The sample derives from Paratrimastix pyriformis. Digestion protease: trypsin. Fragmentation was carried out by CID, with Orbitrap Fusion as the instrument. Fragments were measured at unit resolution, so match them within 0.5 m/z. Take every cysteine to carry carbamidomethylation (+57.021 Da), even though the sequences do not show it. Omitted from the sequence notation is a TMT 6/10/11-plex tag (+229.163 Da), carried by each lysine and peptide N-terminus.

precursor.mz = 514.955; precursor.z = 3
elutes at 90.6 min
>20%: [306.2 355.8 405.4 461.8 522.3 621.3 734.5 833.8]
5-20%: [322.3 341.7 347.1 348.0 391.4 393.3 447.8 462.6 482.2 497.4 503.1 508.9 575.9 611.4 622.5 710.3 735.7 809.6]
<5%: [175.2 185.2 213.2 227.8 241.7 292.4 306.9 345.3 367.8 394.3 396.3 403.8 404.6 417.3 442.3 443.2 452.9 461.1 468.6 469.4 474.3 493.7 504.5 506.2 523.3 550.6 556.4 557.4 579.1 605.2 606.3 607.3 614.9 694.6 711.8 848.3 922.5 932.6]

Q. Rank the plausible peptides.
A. DHEVVLVEAFR, high

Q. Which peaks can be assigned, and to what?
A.
405.4: b5++
355.8: b4++
461.8: b6++
621.3: y5
734.5: y6
833.8: y7
522.3: y4
306.2: b3++
611.4: b3 or b9++
575.9: b8++
393.3: y3
710.3: b4
809.6: b5
482.2: b2
322.3: y2
523.3: y4 13C
417.3: y7++
367.8: y6++
932.6: y8
922.5: b6
175.2: y1
394.3: y3 13C

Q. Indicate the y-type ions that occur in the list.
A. y1, y2, y3, y4, y5, y6, y7 and y8.

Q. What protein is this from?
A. Eukaryotic translation initiation factor 4G (PAPYR_1561, A0ABQ8URW8), residues 1284 to 1294.